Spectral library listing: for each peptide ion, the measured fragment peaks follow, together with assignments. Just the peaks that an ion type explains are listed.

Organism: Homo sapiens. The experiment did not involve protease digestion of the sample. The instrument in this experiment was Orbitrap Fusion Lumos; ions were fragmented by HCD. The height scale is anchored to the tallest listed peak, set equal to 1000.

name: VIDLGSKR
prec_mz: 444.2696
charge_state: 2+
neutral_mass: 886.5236
peaks:
- [175.119, 69, "y1"]
- [185.165, 438, "a2"]
- [201.123, 31, "internal-ID-28"]
- [213.160, 110, "b2"]
- [229.118, 28, "internal-ID"]
- [280.679, 49, "y5^2"]
- [328.187, 111, "b3"]
- [338.193, 76, "y6^2"]
- [390.246, 19, "y3"]
- [394.735, 114, "y7^2"]
- [447.267, 214, "y4"]
- [560.352, 255, "y5"]
- [657.369, 25, "y6-18"]
- [658.352, 38, "y6-17"]
- [675.379, 1000, "y6"]
- [788.463, 137, "y7"]
Estimated probability: 0.99

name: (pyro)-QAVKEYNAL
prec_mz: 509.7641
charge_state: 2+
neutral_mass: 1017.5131
peaks:
- [132.102, 1000, "y1"]
- [136.076, 733, "immonium Y"]
- [155.082, 81, "a2"]
- [203.139, 217, "y2"]
- [254.150, 167, "a3"]
- [265.121, 70, "b3-17"]
- [282.145, 112, "b3"]
- [444.217, 78, "b8^2"]
- [521.273, 107, "b5-18"]
- [535.251, 115, "internal-KEYN"]
- [539.283, 252, "b5"]
- [702.352, 337, "b6"]
- [720.360, 171, "y6-17"]
- [799.361, 325, "b7-17"]
- [816.389, 464, "b7"]
- [869.411, 97, "b8-18"]
- [870.402, 170, "b8-17"]
- [887.425, 211, "b8"]
Estimated probability: 0.99

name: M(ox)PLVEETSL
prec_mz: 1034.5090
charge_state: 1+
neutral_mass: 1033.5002
peaks:
- [181.097, 128, "b2-64"]
- [245.095, 745, "b2"]
- [294.181, 398, "b3-64"]
- [310.213, 84, "internal-PLV"]
- [358.179, 1000, "b3"]
- [393.249, 305, "b4-64"]
- [429.253, 292, "a4"]
- [457.248, 519, "b4"]
- [522.292, 290, "b5-64"]
- [568.295, 152, "internal-PLVEE"]
- [578.268, 137, "y5"]
- [586.291, 230, "b5"]
- [651.334, 257, "b6-64"]
- [715.332, 167, "b6"]
- [970.513, 152, "precursor-64"]
Estimated probability: 0.99